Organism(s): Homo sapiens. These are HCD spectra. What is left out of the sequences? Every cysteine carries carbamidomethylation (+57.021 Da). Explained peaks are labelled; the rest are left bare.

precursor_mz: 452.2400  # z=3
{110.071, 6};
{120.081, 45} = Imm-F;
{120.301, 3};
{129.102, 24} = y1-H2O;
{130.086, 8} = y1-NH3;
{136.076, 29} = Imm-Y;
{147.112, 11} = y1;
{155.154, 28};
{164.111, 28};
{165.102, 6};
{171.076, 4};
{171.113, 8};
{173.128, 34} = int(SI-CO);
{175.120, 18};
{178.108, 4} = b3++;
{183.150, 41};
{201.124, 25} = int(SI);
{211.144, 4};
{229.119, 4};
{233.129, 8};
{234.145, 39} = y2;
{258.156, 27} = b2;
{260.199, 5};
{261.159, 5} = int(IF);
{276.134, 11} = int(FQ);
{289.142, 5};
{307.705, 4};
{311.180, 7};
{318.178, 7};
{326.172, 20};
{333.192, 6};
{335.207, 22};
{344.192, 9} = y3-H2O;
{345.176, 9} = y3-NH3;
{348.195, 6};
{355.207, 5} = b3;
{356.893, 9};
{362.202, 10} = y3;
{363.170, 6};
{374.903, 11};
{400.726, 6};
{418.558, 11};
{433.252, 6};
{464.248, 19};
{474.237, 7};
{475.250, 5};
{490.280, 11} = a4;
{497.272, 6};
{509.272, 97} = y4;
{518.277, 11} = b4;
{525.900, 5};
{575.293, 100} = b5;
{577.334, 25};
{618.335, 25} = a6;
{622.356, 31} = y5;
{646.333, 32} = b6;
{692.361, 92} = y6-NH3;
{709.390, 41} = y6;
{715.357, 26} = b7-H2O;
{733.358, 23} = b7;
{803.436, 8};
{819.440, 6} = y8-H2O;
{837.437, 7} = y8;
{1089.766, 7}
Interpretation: RTPYGASIFQSK [very likely, 90%]
Modifications: none
Molecular formula: C61H95N17O18
Calculated monoisotopic mass: 1353.7041 Da
Precursor error: -4.4 ppm
Intensity explained: 68%
Bond coverage: 10 of 11
Neutral mass: 1353.698 Da
Order not shown by the fragments: R1-T2